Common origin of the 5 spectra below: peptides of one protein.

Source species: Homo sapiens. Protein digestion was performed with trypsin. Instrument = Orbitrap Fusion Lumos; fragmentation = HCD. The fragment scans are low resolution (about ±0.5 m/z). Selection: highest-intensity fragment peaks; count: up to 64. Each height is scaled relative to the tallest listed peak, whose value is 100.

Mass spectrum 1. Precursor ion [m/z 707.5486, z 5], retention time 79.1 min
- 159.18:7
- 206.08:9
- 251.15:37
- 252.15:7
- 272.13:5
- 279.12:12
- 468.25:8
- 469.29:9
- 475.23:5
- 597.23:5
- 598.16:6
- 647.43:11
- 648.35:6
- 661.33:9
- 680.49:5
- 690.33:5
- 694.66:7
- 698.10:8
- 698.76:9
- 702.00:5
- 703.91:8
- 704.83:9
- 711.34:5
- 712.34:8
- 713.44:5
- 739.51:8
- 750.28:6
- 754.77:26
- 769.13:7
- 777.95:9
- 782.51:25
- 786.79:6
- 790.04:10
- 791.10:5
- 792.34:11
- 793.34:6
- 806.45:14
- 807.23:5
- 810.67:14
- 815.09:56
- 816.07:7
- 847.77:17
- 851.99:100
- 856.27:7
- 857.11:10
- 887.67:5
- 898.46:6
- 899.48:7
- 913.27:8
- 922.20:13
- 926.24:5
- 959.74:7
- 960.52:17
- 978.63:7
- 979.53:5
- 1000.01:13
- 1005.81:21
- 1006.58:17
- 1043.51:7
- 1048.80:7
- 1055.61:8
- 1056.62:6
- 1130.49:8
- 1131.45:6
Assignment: MFLQHGC[Carbamidomethyl]NEILRPDMLTALYNSHMWSQIK
Est. probability: 90%
Not ruled out: none found
Annotation: 159.18 -> imm. W, 251.15 -> a(2), 279.12 -> b(2), 475.23 -> y(4), 647.43 -> y(10)++, 661.33 -> y(5), 739.51 -> y(12)++, 790.04 -> y(13)++ or b(13)-H2O++, 792.34 -> y(6), 793.34 -> y(6) isotope, 806.45 -> y(20)+++, 847.77 -> b(14)-H2O++ or b(14)-NH3++, 922.20 -> b(15)++, 978.63 -> b(16)++, 1005.81 -> y(25)+++, 1130.49 -> y(9), 1131.45 -> y(9) isotope

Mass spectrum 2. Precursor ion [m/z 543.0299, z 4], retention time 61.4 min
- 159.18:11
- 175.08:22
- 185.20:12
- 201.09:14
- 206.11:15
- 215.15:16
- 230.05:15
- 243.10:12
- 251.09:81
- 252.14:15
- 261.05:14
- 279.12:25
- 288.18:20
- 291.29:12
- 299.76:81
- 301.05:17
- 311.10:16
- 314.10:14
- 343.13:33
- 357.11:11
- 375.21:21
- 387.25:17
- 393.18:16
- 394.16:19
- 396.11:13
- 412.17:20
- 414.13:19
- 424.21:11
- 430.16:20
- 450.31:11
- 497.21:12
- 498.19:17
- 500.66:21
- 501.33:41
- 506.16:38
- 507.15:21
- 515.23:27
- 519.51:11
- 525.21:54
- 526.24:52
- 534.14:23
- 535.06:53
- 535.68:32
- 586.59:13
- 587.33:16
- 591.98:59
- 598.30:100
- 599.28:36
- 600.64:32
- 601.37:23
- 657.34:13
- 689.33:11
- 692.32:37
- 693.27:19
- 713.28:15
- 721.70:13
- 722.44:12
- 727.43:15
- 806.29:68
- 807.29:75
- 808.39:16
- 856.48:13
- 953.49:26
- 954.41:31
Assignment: HYFHQWTSLLEEPNVIR
Est. probability: 99%
Not ruled out: none found
Annotation: 159.18 -> imm. W, 175.08 -> y(1), 251.09 -> y(4)++, 288.18 -> y(2), 299.76 -> y(5)++, 301.05 -> b(2), 387.25 -> y(3), 430.16 -> b(3)-H2O, 450.31 -> b(6)++, 500.66 -> b(7)++, 501.33 -> y(4), 591.98 -> b(9)-H2O++, 598.30 -> y(5), 599.28 -> y(5) isotope, 600.64 -> b(9)++, 657.34 -> b(10)++, 713.28 -> b(5), 721.70 -> b(11)++, 727.43 -> y(6), 856.48 -> y(7)

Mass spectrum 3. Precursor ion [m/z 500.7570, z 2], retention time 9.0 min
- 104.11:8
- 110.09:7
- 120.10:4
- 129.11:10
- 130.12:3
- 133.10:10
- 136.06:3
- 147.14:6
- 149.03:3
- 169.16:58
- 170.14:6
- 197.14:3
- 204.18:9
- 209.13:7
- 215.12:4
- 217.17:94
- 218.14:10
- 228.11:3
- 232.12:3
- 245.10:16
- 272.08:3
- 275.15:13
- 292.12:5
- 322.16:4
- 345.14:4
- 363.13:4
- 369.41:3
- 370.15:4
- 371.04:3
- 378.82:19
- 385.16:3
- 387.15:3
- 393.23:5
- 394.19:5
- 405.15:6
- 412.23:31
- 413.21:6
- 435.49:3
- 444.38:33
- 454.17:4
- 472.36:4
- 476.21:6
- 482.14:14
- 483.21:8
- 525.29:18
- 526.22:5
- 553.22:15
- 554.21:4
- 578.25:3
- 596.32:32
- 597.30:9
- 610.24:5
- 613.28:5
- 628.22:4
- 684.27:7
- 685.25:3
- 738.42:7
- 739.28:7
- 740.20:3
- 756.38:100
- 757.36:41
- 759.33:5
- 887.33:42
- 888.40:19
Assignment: IMC[Carbamidomethyl]AIHAGK
Est. probability: 99%
Not ruled out: none found
Annotation: 104.11 -> imm. M, 110.09 -> imm. H, 129.11 -> y(1)-H2O, 147.14 -> y(1), 204.18 -> y(2), 217.17 -> a(2), 245.10 -> b(2), 275.15 -> y(3), 378.82 -> y(7)++, 387.15 -> b(3)-H2O, 405.15 -> b(3), 412.23 -> y(4), 413.21 -> y(4) isotope, 444.38 -> y(8)++, 476.21 -> b(4), 525.29 -> y(5), 526.22 -> y(5) isotope, 596.32 -> y(6), 597.30 -> y(6) isotope, 756.38 -> y(7), 757.36 -> y(7) isotope, 887.33 -> y(8), 888.40 -> y(8) isotope

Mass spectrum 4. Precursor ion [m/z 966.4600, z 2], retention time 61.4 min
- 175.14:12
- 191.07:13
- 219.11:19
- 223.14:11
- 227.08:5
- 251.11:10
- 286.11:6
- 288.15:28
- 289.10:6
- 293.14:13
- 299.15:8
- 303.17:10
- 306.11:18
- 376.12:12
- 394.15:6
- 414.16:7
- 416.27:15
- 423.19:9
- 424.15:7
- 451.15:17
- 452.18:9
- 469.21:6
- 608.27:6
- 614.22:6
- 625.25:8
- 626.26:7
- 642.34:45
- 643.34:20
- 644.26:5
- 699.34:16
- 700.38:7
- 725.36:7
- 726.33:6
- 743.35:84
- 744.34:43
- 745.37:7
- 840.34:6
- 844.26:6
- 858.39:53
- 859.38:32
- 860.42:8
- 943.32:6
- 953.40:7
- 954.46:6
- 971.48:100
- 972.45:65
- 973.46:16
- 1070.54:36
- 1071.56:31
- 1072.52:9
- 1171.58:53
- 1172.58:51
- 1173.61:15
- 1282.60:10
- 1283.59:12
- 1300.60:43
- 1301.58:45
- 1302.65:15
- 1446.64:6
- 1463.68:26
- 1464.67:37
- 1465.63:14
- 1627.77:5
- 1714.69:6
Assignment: SMSYYETVLDTPEIQR
Est. probability: 99%
Not ruled out: none found
Annotation: 175.14 -> y(1), 191.07 -> a(2), 219.11 -> b(2), 286.11 -> y(2)-NH3, 288.15 -> b(3)-H2O, 303.17 -> y(2), 306.11 -> b(3), 416.27 -> y(3), 451.15 -> b(4)-H2O, 469.21 -> b(4), 614.22 -> b(5)-H2O, 625.25 -> y(5)-NH3, 642.34 -> y(5), 643.34 -> y(5) isotope, 725.36 -> y(6)-H2O, 743.35 -> y(6), 744.34 -> y(6) isotope, 840.34 -> y(7)-H2O, 844.26 -> b(7)-H2O, 858.39 -> y(7), 859.38 -> y(7) isotope, 943.32 -> b(8)-H2O, 953.40 -> y(8)-H2O, 971.48 -> y(8), 972.45 -> y(8) isotope, 1070.54 -> y(9), 1071.56 -> y(9) isotope, 1171.58 -> y(10), 1282.60 -> y(11)-H2O, 1283.59 -> y(11)-NH3, 1300.60 -> y(11), 1446.64 -> y(12)-NH3, 1463.68 -> y(12)

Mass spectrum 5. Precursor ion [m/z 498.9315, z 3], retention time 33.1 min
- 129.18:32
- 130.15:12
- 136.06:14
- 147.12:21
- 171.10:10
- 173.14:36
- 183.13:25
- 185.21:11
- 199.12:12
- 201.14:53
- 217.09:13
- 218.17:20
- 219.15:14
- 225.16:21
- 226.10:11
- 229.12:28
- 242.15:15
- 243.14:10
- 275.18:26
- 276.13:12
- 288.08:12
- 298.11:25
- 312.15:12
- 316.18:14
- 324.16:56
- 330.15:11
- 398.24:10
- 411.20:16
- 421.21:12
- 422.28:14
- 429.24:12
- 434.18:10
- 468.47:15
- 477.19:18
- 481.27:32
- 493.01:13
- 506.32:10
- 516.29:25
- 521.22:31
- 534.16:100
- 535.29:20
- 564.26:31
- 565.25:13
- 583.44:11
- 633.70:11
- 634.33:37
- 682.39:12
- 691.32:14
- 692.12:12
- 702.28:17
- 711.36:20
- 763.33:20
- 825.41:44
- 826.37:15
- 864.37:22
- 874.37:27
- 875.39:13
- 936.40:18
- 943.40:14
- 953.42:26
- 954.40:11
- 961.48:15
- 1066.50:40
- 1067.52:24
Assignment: LDTVLQNFSSDKK
Est. probability: 99%
Not ruled out: none found
Annotation: 147.12 -> y(1), 201.14 -> a(2), 229.12 -> b(2), 275.18 -> y(2), 312.15 -> b(3)-H2O, 330.15 -> b(3), 411.20 -> b(4)-H2O, 429.24 -> b(4), 477.19 -> y(4) or y(8)++, 493.01 -> parent-H2O+++, 534.16 -> y(9)++, 564.26 -> y(5), 565.25 -> y(5) isotope, 583.44 -> y(10)++, 634.33 -> y(11)++, 691.32 -> y(12)++, 711.36 -> y(6), 825.41 -> y(7), 826.37 -> y(7) isotope, 936.40 -> y(8)-NH3, 953.42 -> y(8), 954.40 -> y(8) isotope, 1066.50 -> y(9), 1067.52 -> y(9) isotope

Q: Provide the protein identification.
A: Nebulin (NEB, P20929).